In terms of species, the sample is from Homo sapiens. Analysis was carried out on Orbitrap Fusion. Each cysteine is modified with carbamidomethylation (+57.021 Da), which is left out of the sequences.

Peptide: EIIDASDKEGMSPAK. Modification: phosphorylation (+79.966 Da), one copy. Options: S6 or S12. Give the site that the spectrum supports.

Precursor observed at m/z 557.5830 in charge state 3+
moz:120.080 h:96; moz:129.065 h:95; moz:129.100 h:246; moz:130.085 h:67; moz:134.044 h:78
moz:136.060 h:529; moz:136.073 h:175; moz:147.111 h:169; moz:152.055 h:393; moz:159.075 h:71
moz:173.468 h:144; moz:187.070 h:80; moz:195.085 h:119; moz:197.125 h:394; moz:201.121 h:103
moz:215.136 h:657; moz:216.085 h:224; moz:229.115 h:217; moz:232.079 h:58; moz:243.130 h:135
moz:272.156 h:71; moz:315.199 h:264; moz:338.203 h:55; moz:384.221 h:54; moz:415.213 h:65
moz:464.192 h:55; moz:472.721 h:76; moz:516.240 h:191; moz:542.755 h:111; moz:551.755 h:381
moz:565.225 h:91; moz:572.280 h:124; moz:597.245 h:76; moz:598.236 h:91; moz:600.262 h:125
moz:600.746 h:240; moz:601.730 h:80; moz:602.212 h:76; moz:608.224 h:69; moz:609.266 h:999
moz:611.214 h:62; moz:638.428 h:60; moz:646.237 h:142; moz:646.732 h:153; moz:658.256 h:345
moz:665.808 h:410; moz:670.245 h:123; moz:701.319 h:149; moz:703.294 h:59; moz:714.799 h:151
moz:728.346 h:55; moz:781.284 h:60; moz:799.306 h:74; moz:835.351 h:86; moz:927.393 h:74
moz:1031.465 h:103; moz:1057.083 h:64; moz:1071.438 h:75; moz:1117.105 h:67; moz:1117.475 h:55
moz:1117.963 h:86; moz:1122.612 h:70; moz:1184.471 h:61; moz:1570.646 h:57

The observation of y8(2+) at 464.192, y7 at 799.306 and y8 at 927.393 is consistent with S12 and inconsistent with S6. Modification site S12, peptide EIIDASDKEGMS[+79.9663]PAK.

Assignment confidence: 0.99
Fragment matches:
y12-H3PO4(2+)	609.266
a2	215.136
y13-H3PO4(2+)	665.808
y11-H3PO4(2+)	551.755
y12(2+)	658.256
y3	315.199
y1-H2O	129.100
y11(2+)	600.746
int(ID)	229.115
y10-H3PO4(2+)	516.240
y1	147.111
y13(2+)	714.799
y7-H3PO4	701.319
b2	243.130
y6-H3PO4	572.280
y6	670.245
y2-NH3	201.121
y10-H3PO4	1031.465
y10(2+)	565.225
int(DA)	187.070
y9-H3PO4(2+)	472.721
y7	799.306
y8	927.393
int(AS)	159.075
y1-NH3	130.085
y8-H3PO4(2+)	415.213
y7-H2O	781.284
y8(2+)	464.192
b3-H2O	338.203
y4-H3PO4	384.221